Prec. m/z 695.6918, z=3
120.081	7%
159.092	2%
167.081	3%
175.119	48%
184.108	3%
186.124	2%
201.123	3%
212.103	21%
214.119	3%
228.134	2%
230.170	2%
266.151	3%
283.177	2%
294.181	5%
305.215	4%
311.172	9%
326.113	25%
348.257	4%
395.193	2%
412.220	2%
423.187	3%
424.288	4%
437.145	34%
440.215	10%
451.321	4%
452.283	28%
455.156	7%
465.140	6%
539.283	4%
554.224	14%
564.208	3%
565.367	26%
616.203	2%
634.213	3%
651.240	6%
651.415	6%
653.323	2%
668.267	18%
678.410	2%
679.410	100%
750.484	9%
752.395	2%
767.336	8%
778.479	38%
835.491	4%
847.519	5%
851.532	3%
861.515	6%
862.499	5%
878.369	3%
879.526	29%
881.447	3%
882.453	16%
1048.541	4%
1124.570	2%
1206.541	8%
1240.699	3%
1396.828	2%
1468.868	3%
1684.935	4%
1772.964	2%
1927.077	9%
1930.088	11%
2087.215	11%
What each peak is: 175.119 y1 +R, 326.113 y2 +C(+47.98), 455.156 y3 +E, 554.224 y4 +V, 668.267 y5 +N, 767.336 y6 +V, 1206.541 y10, 452.283 b1 +(+304.21)-F, 565.367 b2 +L, 679.410 b3 +N, 778.479 b4 +V, 879.526 b5 +T, 437.145 y3-H2O, 651.240 y5-NH3, 878.369 y7-H2O, 861.515 b5-H2O, 862.499 b5-NH3, 424.288 a1, 651.415 a3, 750.484 a4, 851.532 a5, 184.108 internal-PN-CO, 186.124 internal-NV-CO, 201.123 internal-VT, 212.103 internal-PN, 214.119 internal-NV, 228.134 internal-LN, 311.172 internal-PNV, 412.220 internal-NVTP, 440.215 internal-PNVE, 539.283 internal-PNVEV, 653.323 internal-PNVEVN, 120.081 imm(F), 305.215 intact tag
Suggested sequence: (+304.21)-FLNVTPNVEVNVEC(+47.98)R
Match confidence: strong
Also possible: none in contention
Modified residues: a TMTpro tag on the N-terminus and trioxidation on C14
Mass error: +0.1 ppm
Explained intensity: 80%
Species: Rattus norvegicus
Precursor neutral mass: 2084.054 Da

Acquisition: Origin (species): Rattus norvegicus. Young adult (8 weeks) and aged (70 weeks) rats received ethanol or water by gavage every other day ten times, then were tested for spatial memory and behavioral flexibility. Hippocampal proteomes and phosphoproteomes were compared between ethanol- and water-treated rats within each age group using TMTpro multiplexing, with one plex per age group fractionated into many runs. Sample details: material: hippocampus; time: aged (70 weeks old at start); tmt mix: ethanol gavage and water gavage rats; fraction: 4. Enzyme used for proteolysis: trypsin. Acquisition instrument: Q Exactive HF.